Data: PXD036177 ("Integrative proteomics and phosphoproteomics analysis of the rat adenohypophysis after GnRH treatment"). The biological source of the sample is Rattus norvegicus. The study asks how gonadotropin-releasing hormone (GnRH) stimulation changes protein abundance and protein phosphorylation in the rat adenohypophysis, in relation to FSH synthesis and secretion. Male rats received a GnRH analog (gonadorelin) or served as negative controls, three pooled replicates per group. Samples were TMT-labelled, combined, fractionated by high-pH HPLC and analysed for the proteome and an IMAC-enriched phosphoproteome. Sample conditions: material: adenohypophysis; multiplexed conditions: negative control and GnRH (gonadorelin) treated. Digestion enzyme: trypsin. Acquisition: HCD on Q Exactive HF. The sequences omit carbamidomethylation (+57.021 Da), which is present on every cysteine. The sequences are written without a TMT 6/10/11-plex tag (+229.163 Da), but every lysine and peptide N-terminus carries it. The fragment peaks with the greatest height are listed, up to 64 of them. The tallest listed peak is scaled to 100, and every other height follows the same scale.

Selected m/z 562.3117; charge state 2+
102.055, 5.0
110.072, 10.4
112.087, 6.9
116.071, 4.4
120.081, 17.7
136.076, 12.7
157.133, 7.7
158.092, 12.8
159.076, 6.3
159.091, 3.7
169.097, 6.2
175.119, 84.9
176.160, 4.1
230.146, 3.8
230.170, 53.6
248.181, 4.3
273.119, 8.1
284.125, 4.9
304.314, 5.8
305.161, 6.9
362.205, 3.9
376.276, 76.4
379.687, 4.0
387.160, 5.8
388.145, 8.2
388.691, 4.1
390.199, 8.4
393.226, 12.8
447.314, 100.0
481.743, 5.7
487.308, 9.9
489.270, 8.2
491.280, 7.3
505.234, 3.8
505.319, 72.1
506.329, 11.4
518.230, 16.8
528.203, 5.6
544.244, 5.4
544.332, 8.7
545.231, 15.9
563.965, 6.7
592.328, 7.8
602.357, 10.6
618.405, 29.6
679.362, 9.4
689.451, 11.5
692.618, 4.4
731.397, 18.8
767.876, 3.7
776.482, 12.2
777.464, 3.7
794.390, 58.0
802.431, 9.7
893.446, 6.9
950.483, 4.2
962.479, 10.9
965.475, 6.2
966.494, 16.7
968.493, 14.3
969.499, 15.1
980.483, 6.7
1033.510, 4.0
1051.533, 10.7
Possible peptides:
1. CVLEAFR (99%)
Mods: only the fixed ones
Mass error: +2.7 ppm
Matched intensity: 28%
Cleavages seen: 6 of 6
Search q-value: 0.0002
Source protein: RNA helicase (Rig1, A0A8I6GKW7)
Protein's organism: Rattus norvegicus
Residues the ladder does not order: none
Fragment ions:
175.119	y1
230.170	intact tag
731.397	b4
120.081	Imm-F
158.092	y1-NH3
393.226	y3
602.357	b3
802.431	b5
390.199	b1
489.270	b2
305.161	y2-NH3
112.087	Imm-R-NH3
102.055	Imm-E
362.205	a1
505.234	y4-NH3